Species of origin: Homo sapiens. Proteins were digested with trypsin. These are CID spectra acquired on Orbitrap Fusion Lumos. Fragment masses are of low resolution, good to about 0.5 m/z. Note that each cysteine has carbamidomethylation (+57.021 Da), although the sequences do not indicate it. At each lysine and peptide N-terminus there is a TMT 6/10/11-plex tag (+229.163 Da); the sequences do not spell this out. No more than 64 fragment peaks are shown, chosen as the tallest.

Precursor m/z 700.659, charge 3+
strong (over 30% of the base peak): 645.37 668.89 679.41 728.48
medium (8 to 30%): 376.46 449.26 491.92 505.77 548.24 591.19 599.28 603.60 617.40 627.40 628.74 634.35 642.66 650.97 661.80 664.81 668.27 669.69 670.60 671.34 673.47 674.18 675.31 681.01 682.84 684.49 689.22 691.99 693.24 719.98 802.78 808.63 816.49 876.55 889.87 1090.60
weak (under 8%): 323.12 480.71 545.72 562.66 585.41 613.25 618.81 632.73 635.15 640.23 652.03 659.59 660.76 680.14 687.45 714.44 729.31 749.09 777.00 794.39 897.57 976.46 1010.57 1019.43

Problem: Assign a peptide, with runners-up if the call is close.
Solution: LHCQEINCGNPPEM[Oxidation]R
Posterior probability: 99%

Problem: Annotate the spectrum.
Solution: b5²⁺ 449.26 | b6²⁺ 505.77 | y9²⁺ 545.72 | y4 548.24 | y5-H2O 627.40 | y5 645.37 | b9²⁺ 671.34 | b10²⁺ 728.48 | b11²⁺ 777.00 | y7 816.49 | b13²⁺ 889.87 | b5 897.57 | y8 976.46 | b6 1010.57 | y9 1090.60

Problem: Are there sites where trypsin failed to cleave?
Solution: The peptide contains none.

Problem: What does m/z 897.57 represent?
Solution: You are looking at b5 at m/z 897.57, which corresponds to the first 5 residues (LHCQE), charge 1+.